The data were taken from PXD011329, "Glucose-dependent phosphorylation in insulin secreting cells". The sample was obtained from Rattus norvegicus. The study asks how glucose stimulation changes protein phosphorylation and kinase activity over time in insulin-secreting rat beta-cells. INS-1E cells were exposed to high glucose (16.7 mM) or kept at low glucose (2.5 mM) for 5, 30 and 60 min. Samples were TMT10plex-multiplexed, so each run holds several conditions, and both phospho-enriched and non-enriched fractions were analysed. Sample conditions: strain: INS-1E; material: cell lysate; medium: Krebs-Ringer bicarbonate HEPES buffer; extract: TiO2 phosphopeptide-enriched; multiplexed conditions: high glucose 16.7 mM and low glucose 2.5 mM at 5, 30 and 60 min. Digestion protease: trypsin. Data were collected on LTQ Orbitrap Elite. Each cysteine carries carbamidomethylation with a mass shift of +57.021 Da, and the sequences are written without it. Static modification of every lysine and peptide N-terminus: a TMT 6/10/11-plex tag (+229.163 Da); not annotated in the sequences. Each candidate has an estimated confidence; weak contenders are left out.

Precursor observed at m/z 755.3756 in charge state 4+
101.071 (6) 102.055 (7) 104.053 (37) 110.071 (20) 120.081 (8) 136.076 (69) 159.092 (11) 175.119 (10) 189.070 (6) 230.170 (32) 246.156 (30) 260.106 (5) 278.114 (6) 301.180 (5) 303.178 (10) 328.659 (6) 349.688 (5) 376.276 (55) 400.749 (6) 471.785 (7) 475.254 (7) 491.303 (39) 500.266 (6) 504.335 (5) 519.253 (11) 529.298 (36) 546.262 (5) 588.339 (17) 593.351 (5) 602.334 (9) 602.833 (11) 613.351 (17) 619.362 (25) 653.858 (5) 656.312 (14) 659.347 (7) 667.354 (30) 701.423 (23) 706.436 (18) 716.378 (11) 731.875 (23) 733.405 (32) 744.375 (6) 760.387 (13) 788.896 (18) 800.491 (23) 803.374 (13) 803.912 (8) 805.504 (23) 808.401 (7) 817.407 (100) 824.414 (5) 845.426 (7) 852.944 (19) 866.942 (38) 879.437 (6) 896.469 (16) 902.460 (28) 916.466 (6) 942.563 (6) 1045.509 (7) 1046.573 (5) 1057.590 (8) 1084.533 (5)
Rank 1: VTYLVHDFEEGGGVAMGMYNQDK
Reliability: confident, 99%
Modified residues: only the fixed ones; Calculated mass: 3017.4669 Da; Precursor error: +2.1 ppm; Intensity explained: 75%; Bonds covered: 19 of 22; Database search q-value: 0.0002; Neutral mass: 3017.473 Da; Residues the ladder does not order: V1-Y3, G17-M18
Peaks accounted for: {"immonium Q": 101.07, "immonium E": 102.06, "immonium M": 104.05, "immonium H": 110.07, "immonium F": 120.08, "immonium Y": 136.08, "internal-MG": 189.07, "cleaved tag": 230.17, "y2++": 246.16, "internal-AMG": 260.11, "internal-YN": 278.11, "y3-H2O++": 301.18, "y1": 376.28, "b6++": 471.79, "y2": 491.30, "b7++": 529.30, "b3": 593.35, "y3-NH3": 602.33, "b8++": 602.83, "y3": 619.36, "b9++": 667.35, "b4": 706.44, "y4-NH3": 716.38, "b10++": 731.88, "y4": 733.41, "b11++": 760.39, "b12++": 788.90, "b5": 805.50, "b13-H2O++": 808.40, "b13++": 817.41, "b14++": 866.94, "y5-NH3": 879.44, "y5": 896.47, "b15++": 902.46, "b6": 942.56, "b7": 1057.59, "y7": 1084.53}